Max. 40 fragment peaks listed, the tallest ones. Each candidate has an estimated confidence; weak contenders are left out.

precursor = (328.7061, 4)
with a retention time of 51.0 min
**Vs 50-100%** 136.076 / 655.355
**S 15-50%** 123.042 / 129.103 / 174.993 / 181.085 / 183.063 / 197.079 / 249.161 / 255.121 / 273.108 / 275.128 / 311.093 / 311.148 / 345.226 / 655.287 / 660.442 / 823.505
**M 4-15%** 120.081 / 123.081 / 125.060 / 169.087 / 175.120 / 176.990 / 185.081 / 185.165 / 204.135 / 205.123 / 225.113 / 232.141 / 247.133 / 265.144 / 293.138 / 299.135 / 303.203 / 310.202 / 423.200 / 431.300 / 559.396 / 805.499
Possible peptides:
  IVYLYTKKVGK, near certain, 99%
PTMs: none; Chemical formula: C64H106N14O15; Mass error: -0.7 ppm; Explained intensity: 31%; Bond coverage: 6 of 10; Protein: Large ribosomal subunit protein eL34 (RPL34, P49207); Protein's organism: Homo sapiens; Residues whose order the peaks leave open: I1-L4, G10-K11
Assignments: {"y1-H2O": 129.103, "immonium Y": 136.076, "a2": 185.165, "y2": 204.135, "y3": 303.203, "y4": 431.300, "y5": 559.396, "y6": 660.442, "y7-H2O": 805.499, "y7": 823.505}

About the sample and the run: The analysed material came from Homo sapiens. Note that the peptides were measured with no protease digestion. Measurements were performed with orbitrap as the instrument.